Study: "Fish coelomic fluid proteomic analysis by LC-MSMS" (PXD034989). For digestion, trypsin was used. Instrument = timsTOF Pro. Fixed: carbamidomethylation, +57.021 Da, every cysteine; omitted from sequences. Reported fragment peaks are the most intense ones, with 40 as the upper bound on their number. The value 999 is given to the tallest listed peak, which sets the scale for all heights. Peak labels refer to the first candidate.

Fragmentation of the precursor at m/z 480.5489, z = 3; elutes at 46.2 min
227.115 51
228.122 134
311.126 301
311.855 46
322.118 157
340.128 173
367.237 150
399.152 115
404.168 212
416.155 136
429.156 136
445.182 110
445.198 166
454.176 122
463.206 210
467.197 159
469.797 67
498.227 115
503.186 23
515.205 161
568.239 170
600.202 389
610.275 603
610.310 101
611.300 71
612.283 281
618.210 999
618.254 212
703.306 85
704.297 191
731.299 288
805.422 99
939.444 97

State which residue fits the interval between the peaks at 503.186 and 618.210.
Observed difference: 115.024. Matching residue: aspartate (D). Residue mass: 115.027.

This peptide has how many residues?
Number of residues: 11.

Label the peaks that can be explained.
463.206  y3+ +QCR
610.275  y4+ +F
340.128  b3+ +DSH
503.186  b4+ +Y
618.210  b5+ +D
731.299  b6+ +L
445.198  y3-H2O+
322.118  b3-H2O+
600.202  b5-H2O+
703.306  a6+
416.155  internal-HYD

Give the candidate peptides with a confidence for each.
DSHYDLVFQCR
Posterior probability: 99%

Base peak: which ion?
The peak at m/z 618.210 is the ion b5+, which here means the first 5 residues (DSHYD), charge 1+.

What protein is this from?
Zona pellucida sperm-binding protein 4 (O42465, Salmo salar), residues 238 to 248 (other genes whose proteins hold it: 2).